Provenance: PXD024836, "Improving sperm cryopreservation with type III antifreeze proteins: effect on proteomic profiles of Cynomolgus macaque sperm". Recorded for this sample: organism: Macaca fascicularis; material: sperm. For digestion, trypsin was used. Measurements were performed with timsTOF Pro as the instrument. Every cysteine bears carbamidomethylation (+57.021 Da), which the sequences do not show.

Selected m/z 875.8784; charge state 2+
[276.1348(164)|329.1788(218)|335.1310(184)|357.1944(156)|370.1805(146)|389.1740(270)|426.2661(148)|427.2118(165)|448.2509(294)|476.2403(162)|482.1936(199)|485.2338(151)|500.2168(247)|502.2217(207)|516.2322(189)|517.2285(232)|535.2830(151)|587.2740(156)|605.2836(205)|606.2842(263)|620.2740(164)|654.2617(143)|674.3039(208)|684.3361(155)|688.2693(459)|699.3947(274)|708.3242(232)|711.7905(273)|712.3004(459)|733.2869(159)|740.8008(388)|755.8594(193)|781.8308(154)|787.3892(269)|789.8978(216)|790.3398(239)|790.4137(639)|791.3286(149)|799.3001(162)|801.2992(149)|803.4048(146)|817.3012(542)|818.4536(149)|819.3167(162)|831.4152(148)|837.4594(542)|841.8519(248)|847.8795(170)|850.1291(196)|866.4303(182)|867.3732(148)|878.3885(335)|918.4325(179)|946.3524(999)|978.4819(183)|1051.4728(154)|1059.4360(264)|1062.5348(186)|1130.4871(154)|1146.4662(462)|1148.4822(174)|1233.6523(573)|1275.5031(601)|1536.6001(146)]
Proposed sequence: ATVGFESLEECYM(+15.99)AK (prob. 0.90)
Modifications: oxidation on M13
Molecular formula: C75H115N17O27S2
Theoretical neutral mass: 1749.7590 Da
Precursor mass error: -9.5 ppm
Intensity explained: 30%
Cleavages seen: 6 of 14
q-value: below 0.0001
Observed mass: 1749.742 Da
Peak assignments:
m/z 329.1788: b4
m/z 448.2509: a5
m/z 476.2403: b5
m/z 587.2740: b6-H2O
m/z 605.2836: b6
m/z 674.3039: b7-H2O
m/z 688.2693: y5
m/z 711.7905: y11²⁺
m/z 787.3892: b8-H2O
m/z 799.3001: y6-H2O
m/z 946.3524: y7
m/z 1059.4360: y8
m/z 1146.4662: y9
m/z 1275.5031: y10